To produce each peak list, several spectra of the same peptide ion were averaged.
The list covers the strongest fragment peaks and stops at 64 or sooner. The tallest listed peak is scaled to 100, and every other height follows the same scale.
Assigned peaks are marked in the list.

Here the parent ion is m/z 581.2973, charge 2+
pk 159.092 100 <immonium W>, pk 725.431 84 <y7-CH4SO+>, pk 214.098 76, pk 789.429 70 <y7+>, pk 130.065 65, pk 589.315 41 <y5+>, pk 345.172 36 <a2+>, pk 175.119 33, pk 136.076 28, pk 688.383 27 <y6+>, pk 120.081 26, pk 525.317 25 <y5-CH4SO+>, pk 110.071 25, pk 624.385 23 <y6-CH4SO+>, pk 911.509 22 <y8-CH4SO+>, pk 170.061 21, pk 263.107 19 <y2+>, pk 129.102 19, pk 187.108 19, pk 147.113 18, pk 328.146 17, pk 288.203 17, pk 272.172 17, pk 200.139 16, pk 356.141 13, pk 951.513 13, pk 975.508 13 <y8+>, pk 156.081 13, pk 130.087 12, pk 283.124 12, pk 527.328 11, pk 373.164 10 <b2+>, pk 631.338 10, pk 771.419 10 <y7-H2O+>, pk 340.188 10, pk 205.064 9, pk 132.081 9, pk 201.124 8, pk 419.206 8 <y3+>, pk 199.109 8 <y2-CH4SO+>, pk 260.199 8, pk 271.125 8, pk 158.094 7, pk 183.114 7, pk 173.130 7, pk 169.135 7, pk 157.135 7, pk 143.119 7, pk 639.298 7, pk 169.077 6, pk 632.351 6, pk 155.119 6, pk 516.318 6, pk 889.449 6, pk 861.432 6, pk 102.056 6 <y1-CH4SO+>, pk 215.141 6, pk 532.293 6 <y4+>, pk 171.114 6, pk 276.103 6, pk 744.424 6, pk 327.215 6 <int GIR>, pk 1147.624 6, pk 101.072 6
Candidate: WWTVGIRPM(+15.99)
Match confidence: secure
Modifications: oxidation on M9; Elemental formula: C55H80N14O12S; Calculated monoisotopic mass: 1160.5801 Da; Share of listed intensity explained: 44%; From protein: Maltoporin (lamB, P02943); Location: 330-338; Organism: Escherichia coli

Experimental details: Sample origin: Escherichia coli. Acquired with HCD fragmentation.